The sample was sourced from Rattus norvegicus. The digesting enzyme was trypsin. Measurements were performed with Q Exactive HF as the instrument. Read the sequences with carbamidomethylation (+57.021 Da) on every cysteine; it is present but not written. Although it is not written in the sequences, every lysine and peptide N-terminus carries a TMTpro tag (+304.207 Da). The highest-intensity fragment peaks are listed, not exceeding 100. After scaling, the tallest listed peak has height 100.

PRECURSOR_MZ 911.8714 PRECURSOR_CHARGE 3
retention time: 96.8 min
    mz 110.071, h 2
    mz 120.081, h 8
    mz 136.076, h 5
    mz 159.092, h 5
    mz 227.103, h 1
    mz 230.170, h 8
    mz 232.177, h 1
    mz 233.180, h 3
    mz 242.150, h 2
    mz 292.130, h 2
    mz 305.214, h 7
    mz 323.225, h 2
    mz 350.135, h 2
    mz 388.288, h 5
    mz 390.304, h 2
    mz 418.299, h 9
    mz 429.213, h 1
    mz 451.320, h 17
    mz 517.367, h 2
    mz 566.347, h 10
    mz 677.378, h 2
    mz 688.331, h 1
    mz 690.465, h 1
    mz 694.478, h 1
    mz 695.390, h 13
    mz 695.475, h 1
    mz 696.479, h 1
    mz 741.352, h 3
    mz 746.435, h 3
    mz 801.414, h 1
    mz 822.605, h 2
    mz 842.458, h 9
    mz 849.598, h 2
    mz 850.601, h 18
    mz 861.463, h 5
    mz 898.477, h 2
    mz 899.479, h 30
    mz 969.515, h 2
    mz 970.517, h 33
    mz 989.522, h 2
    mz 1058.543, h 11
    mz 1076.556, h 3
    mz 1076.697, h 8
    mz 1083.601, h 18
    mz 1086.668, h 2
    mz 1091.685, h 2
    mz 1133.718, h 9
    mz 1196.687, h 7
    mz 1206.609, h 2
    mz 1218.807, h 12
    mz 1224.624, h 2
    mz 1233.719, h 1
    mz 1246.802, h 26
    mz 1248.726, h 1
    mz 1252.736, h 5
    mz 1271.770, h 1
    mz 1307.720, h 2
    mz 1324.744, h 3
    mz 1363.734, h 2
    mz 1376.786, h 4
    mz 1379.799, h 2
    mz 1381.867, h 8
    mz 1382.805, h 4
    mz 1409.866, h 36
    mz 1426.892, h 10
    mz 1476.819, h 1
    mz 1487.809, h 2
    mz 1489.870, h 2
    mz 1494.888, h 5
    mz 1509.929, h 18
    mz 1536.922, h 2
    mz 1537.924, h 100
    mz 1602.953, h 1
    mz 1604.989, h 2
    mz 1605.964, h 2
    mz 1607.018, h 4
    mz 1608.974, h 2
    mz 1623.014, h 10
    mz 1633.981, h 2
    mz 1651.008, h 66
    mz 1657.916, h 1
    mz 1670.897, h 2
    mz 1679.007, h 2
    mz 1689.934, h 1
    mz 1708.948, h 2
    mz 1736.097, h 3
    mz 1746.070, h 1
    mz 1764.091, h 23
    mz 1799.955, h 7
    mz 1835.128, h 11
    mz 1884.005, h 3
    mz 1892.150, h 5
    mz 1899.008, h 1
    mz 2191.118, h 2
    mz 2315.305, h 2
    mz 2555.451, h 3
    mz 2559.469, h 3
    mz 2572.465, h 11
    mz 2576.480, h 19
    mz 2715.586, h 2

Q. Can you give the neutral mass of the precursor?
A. 2732.592 Da, where the mass equals 3 times (m/z − 1.00728).

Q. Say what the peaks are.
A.
451.320: y1 +K
566.347: y2 +D
695.390: y3 +E
842.458: y4 +F
899.479: y5 +G
970.517: y6 +A
1083.601: y7 +L
1196.687: y8 +L
1324.744: y9 +Q
1487.809: y10 +Y
1657.916: y12 +GL
1884.005: y14 +PE
418.299: b1 +L
850.601: b2 +K
1076.697: b4 +PE
1133.718: b5 +G
1246.802: b6 +L
1409.866: b7 +Y
1537.924: b8 +Q
1651.008: b9 +L
1764.091: b10 +L
1835.128: b11 +A
1892.150: b12 +G
677.378: y3-H2O
1307.720: y9-NH3
1633.981: b9-NH3
1746.070: b10-H2O
390.304: a1
822.605: a2
1218.807: a6
1381.867: a7
1509.929: a8
1623.014: a9
1736.097: a10
227.103: int(PE)
242.150: int(QL)
292.130: int(YQ)
688.331: int(PEGLYQ)
120.081: immonium F
136.076: immonium Y
305.214: tag ion

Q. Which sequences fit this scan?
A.
- LKPEGLYQLLAGFEDK [99%]

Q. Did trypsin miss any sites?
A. Missed sites: 0.

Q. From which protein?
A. Inosine triphosphate pyrophosphatase (Itpa, D3ZW55), residues 95 to 110.